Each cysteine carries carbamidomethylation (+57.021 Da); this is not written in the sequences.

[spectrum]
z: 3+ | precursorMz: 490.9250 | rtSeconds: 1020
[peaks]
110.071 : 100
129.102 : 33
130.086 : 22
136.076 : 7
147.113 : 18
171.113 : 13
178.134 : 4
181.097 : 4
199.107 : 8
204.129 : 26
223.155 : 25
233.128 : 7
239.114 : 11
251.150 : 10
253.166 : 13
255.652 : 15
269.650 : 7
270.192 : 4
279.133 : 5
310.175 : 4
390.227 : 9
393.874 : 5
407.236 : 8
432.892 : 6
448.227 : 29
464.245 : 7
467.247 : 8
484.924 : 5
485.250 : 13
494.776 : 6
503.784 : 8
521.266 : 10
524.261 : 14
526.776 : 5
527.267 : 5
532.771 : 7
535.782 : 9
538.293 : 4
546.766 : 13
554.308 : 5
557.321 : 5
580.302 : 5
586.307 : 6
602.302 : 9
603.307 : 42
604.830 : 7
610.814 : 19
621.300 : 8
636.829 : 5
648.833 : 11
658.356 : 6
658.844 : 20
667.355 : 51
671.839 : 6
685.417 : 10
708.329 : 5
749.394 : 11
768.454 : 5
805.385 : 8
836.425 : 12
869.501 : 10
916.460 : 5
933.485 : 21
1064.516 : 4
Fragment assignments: 147.113 is y1, 310.175 is y2, 749.394 is y6, 836.425 is y7, 933.485 is y8, 467.247 is y8(2+), 1064.516 is y9, 610.814 is y10(2+), 667.355 is y11(2+), 251.150 is b2, 204.129 is b3(2+), 538.293 is b4, 269.650 is b4(2+), 532.771 is b9(2+), 129.102 is y1-H2O, 130.086 is y1-NH3, 916.460 is y8-NH3, 602.302 is y10-NH3(2+), 658.356 is y11-H2O(2+), 658.844 is y11-NH3(2+), 390.227 is b3-NH3, 521.266 is b4-NH3, 524.261 is b9-NH3(2+), 223.155 is a2, 484.924 is precursor-H2O(3+), 485.250 is precursor-NH3(3+), 270.192 is IR internal, 110.071 is H immonium, 136.076 is Y immonium
Candidates:
- HIRMPSGERPYK: very high, 99%
Molecular formula: C64H103N21O17S | Mass error: -2.0 ppm | Order not shown by the fragments: G7-R9

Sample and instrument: Fragmentation: HCD. Source: synthetic peptides.